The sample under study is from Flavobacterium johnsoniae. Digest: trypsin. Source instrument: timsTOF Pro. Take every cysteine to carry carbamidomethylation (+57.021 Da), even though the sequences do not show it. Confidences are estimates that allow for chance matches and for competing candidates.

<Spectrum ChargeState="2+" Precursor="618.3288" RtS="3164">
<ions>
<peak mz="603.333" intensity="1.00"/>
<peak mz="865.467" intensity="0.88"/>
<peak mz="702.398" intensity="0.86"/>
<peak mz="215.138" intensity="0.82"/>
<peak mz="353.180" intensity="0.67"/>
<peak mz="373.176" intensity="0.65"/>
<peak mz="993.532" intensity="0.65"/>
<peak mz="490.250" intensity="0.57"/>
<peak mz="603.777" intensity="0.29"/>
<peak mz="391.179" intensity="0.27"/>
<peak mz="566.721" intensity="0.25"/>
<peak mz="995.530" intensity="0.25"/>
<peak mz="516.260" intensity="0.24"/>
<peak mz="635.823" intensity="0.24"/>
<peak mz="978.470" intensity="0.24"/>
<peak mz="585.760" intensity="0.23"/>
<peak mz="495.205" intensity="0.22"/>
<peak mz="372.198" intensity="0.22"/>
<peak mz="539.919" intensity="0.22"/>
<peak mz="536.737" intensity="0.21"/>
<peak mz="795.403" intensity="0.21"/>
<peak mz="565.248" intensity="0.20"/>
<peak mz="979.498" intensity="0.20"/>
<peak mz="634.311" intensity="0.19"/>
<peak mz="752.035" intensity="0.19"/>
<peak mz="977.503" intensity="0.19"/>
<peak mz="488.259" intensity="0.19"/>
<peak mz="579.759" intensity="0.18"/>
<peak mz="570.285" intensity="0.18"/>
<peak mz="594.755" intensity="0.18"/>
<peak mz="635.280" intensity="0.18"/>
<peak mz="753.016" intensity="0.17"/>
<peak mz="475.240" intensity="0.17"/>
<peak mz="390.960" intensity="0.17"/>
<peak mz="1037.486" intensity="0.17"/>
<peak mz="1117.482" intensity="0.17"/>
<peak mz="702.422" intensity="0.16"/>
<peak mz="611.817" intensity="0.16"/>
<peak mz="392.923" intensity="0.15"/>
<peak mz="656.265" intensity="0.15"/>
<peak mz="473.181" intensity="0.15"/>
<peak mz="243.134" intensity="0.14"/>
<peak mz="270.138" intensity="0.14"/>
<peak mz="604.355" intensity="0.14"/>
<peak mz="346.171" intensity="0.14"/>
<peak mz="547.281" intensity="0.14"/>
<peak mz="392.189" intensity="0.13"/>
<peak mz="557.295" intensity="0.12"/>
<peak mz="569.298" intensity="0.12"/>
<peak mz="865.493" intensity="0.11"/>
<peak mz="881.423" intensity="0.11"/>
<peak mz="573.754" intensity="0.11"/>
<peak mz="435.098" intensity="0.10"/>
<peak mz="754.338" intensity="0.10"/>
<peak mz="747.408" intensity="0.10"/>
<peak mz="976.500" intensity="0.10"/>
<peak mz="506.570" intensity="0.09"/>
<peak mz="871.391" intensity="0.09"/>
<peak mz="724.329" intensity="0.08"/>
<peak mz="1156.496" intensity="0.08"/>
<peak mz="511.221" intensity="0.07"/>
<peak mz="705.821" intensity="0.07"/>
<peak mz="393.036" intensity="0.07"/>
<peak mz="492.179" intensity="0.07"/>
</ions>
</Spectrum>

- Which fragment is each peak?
  - y3, 391.179
- y4, 490.250
- y5, 603.333
- y6, 702.398
- y7, 865.467
- y8, 993.532
- b2, 243.134
- y3-H2O, 373.176
- y8-NH3, 976.500
- y8-H2O 2+, 488.259
- b3-H2O, 353.180
- a2, 215.138

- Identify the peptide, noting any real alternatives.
  1. EIQYVLVEDK (0.99)

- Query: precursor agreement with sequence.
  The error is -1.2 ppm relative to the theoretical m/z of 618.3295.

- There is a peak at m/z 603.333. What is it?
  At m/z 603.333 the ion is y5, which denotes the last 5 residues (LVEDK), charge 1+.

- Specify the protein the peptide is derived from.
  Periplasmic chaperone PpiD (SAMN05444388_101527, A0A1M6QR55), residues 231 to 240 (not unique: other genes encoding it, 1).

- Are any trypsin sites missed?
  No missed cleavages.